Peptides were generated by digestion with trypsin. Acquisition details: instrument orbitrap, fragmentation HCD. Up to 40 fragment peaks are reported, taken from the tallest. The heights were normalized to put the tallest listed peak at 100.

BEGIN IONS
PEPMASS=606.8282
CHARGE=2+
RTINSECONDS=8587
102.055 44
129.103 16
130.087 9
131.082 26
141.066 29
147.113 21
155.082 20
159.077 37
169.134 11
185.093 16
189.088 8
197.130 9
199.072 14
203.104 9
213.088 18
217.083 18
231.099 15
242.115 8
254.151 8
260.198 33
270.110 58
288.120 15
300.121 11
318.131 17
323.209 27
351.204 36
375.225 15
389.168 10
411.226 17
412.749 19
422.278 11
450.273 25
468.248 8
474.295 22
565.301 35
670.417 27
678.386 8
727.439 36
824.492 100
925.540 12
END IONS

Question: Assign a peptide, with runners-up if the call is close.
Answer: ASQ[+0.9840]TPGPVVDLK
Reliability: 0.99

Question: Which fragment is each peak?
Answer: 129.103: y1-18 | 130.087: y1-17 | 131.082: a2 | 141.066: b2-18 | 147.113: y1 | 155.082: int PG | 159.077: b2 | 169.134: int PV-28 | 189.088: int SQ[+0.9840]-28 | 197.130: int PV | 199.072: int SQ[+0.9840]-18 | 203.104: int Q[+0.9840]T-28 | 213.088: int Q[+0.9840]T-18 | 217.083: int SQ[+0.9840] | 231.099: int Q[+0.9840]T | 254.151: int GPV | 260.198: y2 | 270.110: b3-18 | 288.120: b3 | 300.121: int SQ[+0.9840]T-18 | 318.131: int SQ[+0.9840]T | 351.204: int PGPV | 375.225: y3 | 389.168: b4 | 411.226: int PVVD | 412.749: y8(2+) | 450.273: int PGPVV | 474.295: y4 | 565.301: int PGPVVD | 670.417: y6 | 727.439: y7 | 824.492: y8 | 925.540: y9

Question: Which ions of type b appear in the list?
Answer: b2, b3 and b4.